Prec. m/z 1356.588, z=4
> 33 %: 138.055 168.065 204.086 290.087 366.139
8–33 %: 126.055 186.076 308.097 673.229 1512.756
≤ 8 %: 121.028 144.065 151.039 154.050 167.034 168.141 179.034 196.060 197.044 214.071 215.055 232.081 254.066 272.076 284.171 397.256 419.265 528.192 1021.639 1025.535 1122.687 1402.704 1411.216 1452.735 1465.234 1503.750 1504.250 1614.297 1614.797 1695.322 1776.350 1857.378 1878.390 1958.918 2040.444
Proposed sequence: no reliable match
Precursor neutral mass: 5422.323 Da

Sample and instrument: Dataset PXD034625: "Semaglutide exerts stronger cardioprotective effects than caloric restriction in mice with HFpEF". Sample from Mus musculus. Proteins from plasma digested with trypsin, peptides fractionated offline (Dionex Ultimate 3000), separated by Easy-nLC 1200 and measured on Orbitrap Exploris 480 or Q Exactive HF; DDA library runs, DIA for samples. Sample conditions: material: blood plasma. Peptides were generated by digestion with trypsin. Fragmentation used: HCD.